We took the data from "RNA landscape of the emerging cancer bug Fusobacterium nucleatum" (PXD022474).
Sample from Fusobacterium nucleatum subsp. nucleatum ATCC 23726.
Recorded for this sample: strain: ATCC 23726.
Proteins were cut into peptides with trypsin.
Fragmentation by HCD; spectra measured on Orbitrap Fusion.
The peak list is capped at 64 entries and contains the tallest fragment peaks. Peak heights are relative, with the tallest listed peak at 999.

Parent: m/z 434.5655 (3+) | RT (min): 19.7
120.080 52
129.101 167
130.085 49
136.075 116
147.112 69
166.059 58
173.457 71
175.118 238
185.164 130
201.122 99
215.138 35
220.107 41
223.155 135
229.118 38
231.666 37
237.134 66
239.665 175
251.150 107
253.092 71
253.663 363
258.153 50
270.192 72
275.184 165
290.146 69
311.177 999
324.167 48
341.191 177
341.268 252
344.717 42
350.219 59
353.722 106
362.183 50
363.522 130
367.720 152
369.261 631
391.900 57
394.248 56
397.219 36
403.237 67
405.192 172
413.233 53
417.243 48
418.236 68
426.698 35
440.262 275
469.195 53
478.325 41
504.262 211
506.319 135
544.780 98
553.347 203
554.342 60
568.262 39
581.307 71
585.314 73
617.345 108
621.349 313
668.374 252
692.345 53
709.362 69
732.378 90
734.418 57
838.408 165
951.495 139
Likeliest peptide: RLVHDLVM(ox)M(ox)R
Confidence: 0.99
Chemical formula: C54H96N18O15S2
Theoretical neutral mass: 1300.6744 Da
Precursor mass error: +0.2 ppm
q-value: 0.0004
From protein: L-lysine 2,3-aminomutase (kamA, Q8RHX4)
Protein's organism: Fusobacterium nucleatum
Neutral mass: 1300.675 Da
Order not shown by the fragments: R1-L2
Matched peaks:
y1: 175.118
int(DL-CO): 201.122
int(DL): 229.118
int(VH): 237.134
int(HD): 253.092
b4++: 253.663
b2: 270.192
b5++: 311.177
a3: 341.268
b6++: 367.720
b3: 369.261
y3-CH4SO: 405.192
precursor-CH4SO+++: 413.233
y3: 469.195
a4: 478.325
y4-CH4SO: 504.262
b4: 506.319
y4: 568.262
y5-CH4SO: 617.345
b5: 621.349
b6: 734.418
Apparently also in the isolation window: IVHLEQYKDR/3 at m/z 434.24, with y2 290.146, b3 350.219, y4 581.307, y5 709.362, y6 838.408, y7 951.495